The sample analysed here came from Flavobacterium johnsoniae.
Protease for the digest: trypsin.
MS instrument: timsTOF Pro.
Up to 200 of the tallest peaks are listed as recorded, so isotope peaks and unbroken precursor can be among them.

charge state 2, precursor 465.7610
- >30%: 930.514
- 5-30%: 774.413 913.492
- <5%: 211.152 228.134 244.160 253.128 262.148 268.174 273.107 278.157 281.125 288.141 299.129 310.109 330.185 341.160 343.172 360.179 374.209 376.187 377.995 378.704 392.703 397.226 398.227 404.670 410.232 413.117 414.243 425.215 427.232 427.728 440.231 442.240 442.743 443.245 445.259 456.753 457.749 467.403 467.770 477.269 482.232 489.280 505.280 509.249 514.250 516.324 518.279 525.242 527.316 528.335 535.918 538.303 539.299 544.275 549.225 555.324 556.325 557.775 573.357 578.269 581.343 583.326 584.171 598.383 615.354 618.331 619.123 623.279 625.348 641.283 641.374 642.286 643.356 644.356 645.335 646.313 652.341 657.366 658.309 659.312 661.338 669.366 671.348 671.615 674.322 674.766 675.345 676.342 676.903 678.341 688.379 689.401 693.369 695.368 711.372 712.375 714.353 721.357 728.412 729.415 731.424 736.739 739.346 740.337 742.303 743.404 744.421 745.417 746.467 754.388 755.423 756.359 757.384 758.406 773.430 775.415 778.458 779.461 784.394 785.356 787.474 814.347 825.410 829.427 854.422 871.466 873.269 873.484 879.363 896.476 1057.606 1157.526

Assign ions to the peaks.
262.15 is y2 +SR | 376.19 is y3 +N | 489.28 is y4 +L | 618.33 is y5 +E | 675.35 is y6 +G | 774.41 is y7 +V | 442.24 is b4 | 555.32 is b5 +L | 669.37 is b6 +N | 378.70 is b7++ +S | 658.31 is y6-NH3 | 757.38 is y7-NH3 | 425.22 is b4-NH3 | 538.30 is b5-NH3 | 652.34 is b6-NH3 | 414.24 is a4 | 641.37 is a6 | 456.75 is p-H2O++ | 930.51 is p | 443.25 is b4 isotope | 556.33 is b5 isotope | 659.31 is y6-NH3 isotope | 676.34 is y6 isotope | 775.42 is y7 isotope

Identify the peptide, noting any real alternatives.
RVGELNSR
Reliability: near certain, 99%
Next best: -

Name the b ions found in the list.
b4, b5, b6 and b7.